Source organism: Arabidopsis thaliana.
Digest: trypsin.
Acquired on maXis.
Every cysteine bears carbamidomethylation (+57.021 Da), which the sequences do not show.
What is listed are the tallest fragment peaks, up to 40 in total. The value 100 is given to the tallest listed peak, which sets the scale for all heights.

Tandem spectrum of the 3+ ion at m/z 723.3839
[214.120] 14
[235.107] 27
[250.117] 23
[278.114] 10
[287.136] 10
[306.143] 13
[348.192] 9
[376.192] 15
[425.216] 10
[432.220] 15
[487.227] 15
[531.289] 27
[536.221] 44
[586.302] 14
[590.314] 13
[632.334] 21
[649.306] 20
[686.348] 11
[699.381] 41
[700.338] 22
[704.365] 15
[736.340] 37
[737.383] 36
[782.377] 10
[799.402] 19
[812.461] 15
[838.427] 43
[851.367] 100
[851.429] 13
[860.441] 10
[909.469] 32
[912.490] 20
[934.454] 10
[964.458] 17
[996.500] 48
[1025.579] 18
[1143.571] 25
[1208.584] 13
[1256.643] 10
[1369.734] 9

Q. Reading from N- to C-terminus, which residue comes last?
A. Lysine [K].

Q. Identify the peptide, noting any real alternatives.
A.
#1 VNPNFQVLLFSATFNETVK - high

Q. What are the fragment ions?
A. 590.31: y5+ | 737.38: y6+ | 838.43: y7+ | 909.47: y8+ | 996.50: y9+ | 1143.57: y10+ | 1256.64: y11+ | 1369.73: y12+ | 214.12: b2+ | 425.22: b4+ | 700.34: b6+ | 799.40: b7+ | 912.49: b8+ | 1025.58: b9+ | 782.38: b7-NH3+ | 306.14: int. FSA | 348.19: int. LFS | 487.23: int. PNFQ | 586.30: int. PNFQV | 699.38: int. PNFQVL